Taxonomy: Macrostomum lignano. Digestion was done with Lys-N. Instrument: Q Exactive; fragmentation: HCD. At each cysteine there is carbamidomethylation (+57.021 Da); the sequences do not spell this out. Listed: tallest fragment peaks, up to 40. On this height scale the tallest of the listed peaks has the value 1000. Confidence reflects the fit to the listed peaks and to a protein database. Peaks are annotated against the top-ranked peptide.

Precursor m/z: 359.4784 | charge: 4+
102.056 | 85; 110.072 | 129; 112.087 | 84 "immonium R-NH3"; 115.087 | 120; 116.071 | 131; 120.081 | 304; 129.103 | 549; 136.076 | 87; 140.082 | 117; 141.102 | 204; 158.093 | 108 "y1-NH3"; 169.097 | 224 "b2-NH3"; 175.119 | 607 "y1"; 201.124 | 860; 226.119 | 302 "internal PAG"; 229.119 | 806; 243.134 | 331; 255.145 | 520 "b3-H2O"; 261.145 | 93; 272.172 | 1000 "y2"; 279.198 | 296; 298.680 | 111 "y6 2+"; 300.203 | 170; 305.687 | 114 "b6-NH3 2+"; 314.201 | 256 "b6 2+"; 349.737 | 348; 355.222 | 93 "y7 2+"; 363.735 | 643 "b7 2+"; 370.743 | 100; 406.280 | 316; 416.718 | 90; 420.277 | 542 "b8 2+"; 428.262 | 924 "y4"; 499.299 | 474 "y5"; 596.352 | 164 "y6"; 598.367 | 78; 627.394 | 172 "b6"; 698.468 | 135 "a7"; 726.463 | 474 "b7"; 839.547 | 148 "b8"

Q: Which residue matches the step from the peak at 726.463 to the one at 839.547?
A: Measured gap 113.084 versus residue mass 113.084: a match to leucine or isoleucine (L/I).

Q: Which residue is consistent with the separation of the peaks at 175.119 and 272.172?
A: For a gap of 97.053, the match is proline (P), with residue mass 97.053.

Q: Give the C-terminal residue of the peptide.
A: R, arginine.

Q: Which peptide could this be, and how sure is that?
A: KGSRVVVIPAGVPR, secure

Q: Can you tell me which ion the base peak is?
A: At m/z 272.172: y2, corresponding to the last 2 residues (PR), charge 1+.

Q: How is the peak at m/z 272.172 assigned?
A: Peak m/z 272.172 -> y2: the last 2 residues (PR), charge 1+.

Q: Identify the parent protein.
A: Malate dehydrogenase, mitochondrial (A0A1I8JSD7), residues 167 to 180; number of other genes with the same peptide: 7.

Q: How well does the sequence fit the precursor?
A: The calculated m/z equals 359.4780; accordingly, the error equals +1.0 ppm.